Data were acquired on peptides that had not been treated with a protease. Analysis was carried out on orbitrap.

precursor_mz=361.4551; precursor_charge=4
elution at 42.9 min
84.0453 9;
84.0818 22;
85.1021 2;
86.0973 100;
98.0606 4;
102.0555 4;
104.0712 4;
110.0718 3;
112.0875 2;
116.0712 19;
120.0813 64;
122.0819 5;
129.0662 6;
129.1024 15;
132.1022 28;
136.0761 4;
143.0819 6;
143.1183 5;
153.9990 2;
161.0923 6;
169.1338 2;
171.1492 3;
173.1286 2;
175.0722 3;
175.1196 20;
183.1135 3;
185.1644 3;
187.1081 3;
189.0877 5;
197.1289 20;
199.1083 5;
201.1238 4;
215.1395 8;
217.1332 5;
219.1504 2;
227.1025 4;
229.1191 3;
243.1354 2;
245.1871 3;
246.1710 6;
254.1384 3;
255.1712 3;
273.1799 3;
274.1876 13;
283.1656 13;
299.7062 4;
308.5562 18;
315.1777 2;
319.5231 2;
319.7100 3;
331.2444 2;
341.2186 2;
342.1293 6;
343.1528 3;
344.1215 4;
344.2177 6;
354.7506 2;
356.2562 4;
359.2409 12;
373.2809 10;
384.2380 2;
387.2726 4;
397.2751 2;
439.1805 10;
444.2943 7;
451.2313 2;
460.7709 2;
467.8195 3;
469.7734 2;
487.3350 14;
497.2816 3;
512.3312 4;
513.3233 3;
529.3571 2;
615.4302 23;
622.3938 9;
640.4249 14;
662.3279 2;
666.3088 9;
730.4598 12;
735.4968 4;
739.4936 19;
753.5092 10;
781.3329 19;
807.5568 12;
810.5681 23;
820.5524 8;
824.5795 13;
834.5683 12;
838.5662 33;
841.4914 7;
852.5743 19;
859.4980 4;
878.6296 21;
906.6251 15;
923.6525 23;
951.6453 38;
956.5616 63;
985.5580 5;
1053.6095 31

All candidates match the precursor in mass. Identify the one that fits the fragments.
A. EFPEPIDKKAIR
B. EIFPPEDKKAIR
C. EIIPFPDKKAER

B (EIFPPEDKKAIR).

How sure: confident, 99%
Ion assignments: 86.0973 imm. L/I, 120.0813 imm. F, 956.5616 y8+, 1053.6095 y9+, 615.4302 y5+, 84.0818 imm. K-NH3, 175.1196 y1+, 487.3350 y4+, 359.2409 y3+, 730.4598 y6+, 439.1805 int(PPED), 84.0453 imm. E-H2O, 215.1395 a2+, 841.4914 y7-H2O+, 342.1293 int(PED), 859.4980 y7+, 102.0555 a1+, 299.7062 y5-NH3++, 319.5231 y8+++, 243.1354 b2+, 112.0875 imm. R-NH3, 469.7734 y8-H2O++